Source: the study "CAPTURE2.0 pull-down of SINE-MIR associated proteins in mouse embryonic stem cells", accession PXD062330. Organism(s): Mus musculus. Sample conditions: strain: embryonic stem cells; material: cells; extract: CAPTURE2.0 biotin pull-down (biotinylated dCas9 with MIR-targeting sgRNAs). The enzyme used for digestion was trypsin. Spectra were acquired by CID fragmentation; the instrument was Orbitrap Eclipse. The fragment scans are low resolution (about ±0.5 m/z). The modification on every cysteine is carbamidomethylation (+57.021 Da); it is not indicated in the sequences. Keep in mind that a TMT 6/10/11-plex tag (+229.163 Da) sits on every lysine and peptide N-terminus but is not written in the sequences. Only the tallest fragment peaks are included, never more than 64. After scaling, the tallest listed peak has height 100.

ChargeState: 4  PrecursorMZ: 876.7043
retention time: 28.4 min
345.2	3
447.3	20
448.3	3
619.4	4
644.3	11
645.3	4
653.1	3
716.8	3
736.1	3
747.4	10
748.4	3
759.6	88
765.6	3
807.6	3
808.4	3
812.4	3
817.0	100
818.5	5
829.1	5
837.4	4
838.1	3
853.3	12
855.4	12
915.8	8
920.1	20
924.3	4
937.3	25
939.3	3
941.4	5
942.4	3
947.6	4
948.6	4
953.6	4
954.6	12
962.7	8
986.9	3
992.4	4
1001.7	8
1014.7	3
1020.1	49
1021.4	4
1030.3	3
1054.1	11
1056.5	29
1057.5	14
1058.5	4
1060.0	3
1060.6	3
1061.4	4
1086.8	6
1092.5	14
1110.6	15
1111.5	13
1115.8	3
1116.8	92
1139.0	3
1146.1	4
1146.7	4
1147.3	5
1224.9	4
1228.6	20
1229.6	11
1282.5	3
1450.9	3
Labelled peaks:
mz,ion
345.2,b1+
447.3,y2+
448.3,y2+ M+1
619.4,y4+
644.3,b4+
645.3,b4+ M+1
747.4,y6+
748.4,y6+ M+1
759.6,y16+++
812.4,b6+
817.0,y18+++ or y12++
853.3,b18+++
855.4,y19+++
920.1,b20+++
937.3,b14++
941.4,b7+
942.4,b7+ M+1
947.6,y8+
954.6,y22+++
1020.1,b24+++
1054.1,y25+++
1056.5,b8+
1057.5,b8+ M+1
1228.6,b10+
1229.6,b10+ M+1
Best match: DANNPAEN[+0.9840]GDAKTDQAQKAEGAGDAK 95%
Modifications: deamidation on N8
Theoretical neutral mass: 3502.7947 Da
Intensity explained: 64%
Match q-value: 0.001
Precursor neutral mass: 3502.788 Da
Order not fixed by the main ion series: A2-N4, P5-A6, G9-D10, A11-D14, Q15-K18, A19-E20, G21-A22, G23-D24, A25-K26